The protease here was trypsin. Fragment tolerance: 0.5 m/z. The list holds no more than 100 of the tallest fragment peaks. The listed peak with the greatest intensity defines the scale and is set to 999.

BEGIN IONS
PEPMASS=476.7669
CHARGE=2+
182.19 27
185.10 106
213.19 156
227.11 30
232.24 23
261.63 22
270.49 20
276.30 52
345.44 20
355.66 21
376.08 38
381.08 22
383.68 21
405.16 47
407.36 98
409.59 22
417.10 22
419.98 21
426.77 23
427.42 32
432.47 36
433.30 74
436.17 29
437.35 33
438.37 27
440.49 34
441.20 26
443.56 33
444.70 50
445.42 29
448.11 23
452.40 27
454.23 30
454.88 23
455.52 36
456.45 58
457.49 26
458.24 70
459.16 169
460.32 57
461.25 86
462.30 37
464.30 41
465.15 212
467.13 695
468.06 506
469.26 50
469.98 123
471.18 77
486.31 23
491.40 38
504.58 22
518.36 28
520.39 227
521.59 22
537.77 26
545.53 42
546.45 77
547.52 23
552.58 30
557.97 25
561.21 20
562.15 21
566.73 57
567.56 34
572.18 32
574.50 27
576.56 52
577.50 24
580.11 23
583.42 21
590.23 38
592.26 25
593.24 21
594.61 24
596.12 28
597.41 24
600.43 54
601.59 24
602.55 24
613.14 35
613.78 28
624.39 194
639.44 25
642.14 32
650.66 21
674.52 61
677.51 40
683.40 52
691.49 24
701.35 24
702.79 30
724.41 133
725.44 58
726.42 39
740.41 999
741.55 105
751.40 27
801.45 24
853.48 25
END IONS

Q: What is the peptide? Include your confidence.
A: VLGYIMTR
Match probability: 99%

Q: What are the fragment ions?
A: y2 276.30, y3 407.36, y4 520.39, y5 683.40, y6 740.41, y7 853.48, b2 213.19, b4 433.30, b5 546.45, b6 677.51, a2 185.10, y4 M+1 521.59, b5 M+1 547.52, y6 M+1 741.55

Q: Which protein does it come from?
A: NADH-ubiquinone oxidoreductase chain 1 (nad1, A0A516EZF6, Bathymodiolus thermophilus), residues 27 to 34; it is shared, with other genes numbering 1.

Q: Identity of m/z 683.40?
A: You are looking at y5 at m/z 683.40, which corresponds to the last 5 residues (YIMTR), charge 1+.

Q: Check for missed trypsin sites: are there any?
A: None present.

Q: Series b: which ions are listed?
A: b2, b4, b5 and b6.